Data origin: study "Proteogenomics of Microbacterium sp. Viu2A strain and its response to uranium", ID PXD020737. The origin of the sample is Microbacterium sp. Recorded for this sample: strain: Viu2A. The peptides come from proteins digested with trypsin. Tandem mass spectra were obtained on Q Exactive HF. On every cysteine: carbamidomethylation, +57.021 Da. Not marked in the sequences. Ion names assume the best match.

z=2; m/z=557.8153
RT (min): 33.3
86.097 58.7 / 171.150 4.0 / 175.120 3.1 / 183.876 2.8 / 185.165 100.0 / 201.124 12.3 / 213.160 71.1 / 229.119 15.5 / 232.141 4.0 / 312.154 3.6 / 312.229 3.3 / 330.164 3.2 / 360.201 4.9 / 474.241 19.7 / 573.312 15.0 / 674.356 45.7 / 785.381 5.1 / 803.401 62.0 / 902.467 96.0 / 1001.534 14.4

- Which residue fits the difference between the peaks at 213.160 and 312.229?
  The step is 99.069; valine (V) has residue mass 99.068 and matches it.

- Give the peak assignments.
  175.12: y1
232.14: y2
360.20: y3
474.24: y4
573.31: y5
674.36: y6
803.40: y7
902.47: y8
1001.53: y9
213.16: b2
312.23: b3
785.38: y7-18
185.17: a2
201.12: TV internal
229.12: VE internal
312.15: VET-18 internal
330.16: VET internal
86.10: L/I immonium

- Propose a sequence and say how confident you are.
  IVVETVNQGR
Probability: 99%

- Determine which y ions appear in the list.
  y1, y2, y3, y4, y5, y6, y7, y8 and y9.

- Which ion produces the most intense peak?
  That's a2 at m/z 185.165, in other words the first 2 residues (IV), charge 1+, minus CO.

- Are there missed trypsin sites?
  The peptide contains none.

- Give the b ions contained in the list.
  b2 and b3.